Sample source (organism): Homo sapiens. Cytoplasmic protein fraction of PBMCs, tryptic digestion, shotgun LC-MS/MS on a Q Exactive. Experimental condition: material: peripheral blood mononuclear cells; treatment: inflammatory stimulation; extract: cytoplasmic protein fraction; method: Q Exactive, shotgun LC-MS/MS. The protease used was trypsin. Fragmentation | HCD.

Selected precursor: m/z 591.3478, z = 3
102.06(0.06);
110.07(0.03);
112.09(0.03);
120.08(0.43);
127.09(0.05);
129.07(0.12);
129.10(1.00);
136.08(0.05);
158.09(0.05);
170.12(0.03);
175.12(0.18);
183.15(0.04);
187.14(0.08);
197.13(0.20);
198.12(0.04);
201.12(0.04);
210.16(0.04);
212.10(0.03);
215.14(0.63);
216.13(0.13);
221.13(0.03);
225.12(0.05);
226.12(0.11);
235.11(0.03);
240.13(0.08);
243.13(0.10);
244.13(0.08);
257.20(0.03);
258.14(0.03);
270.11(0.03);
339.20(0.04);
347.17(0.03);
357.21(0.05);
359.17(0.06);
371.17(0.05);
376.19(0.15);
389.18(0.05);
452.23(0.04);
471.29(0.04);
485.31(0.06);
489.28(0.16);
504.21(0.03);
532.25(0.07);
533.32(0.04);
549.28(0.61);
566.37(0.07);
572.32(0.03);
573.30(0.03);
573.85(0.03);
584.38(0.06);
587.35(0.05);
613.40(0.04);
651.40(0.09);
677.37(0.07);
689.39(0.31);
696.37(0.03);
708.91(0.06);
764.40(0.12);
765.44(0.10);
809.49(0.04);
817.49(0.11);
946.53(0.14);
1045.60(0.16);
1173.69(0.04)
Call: EILDKKVEKVTISNR
Reliability: 0.99
Modified residues: none; Elemental formula: C77H138N22O25; Calculated mass: 1771.0203 Da; Explained intensity: 39%; Order not fixed by the main ion series: E1-I2, V10-T11, S13-N14
Annotated peaks:
- y1, 175.12
- y3, 376.19
- y4, 489.28
- y6, 689.39
- y7, 817.49
- y8, 946.53
- y9, 1045.60
- y10, 1173.69
- y10++, 587.35
- y11++, 651.40
- y12++, 708.91
- b2, 243.13
- y1-NH3, 158.09
- y3-NH3, 359.17
- y5-H2O, 572.32
- y5-NH3, 573.30
- b2-H2O, 225.12
- b9-H2O++, 533.32
- a1, 102.06
- a2, 215.14
- internal-LDK, 357.21
- internal-DKKV, 471.29
- internal-LDKK, 485.31
- imm R-NH3, 112.09